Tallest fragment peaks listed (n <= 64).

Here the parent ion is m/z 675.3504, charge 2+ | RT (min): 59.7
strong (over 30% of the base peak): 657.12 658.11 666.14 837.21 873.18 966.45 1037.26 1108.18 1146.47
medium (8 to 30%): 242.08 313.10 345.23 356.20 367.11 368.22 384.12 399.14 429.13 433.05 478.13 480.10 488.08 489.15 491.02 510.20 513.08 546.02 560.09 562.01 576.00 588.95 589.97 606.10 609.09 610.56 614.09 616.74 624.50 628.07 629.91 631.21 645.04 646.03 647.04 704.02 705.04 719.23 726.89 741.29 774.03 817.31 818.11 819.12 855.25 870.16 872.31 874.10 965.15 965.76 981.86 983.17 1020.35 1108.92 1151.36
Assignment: AGIAAEDLELYGK (very high)
Mods: none
Chemical formula: C60H96N14O21
Monoisotopic mass: 1348.6874 Da
Precursor error: -0.9 ppm
Neutral mass: 1348.686 Da
Stretches of unproven order: A1-I3, G12-K13
Interpreted peaks: {"b3": 242.08, "b4": 313.10, "y3": 367.11, "b5": 384.12, "y4": 480.10, "b6": 513.08, "y5": 609.09, "b7": 628.07, "prec-H2O²⁺": 666.14, "b8": 741.29, "y7": 837.21, "b9": 870.16, "y8": 966.45, "b10": 983.17, "y9": 1037.26, "y10": 1108.18, "b11": 1146.47}

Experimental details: Peptides were produced with trypsin as the protease. The fragmentation method was CID, and the measurements were made on Orbitrap Fusion Lumos. Fragment tolerance: 0.5 m/z.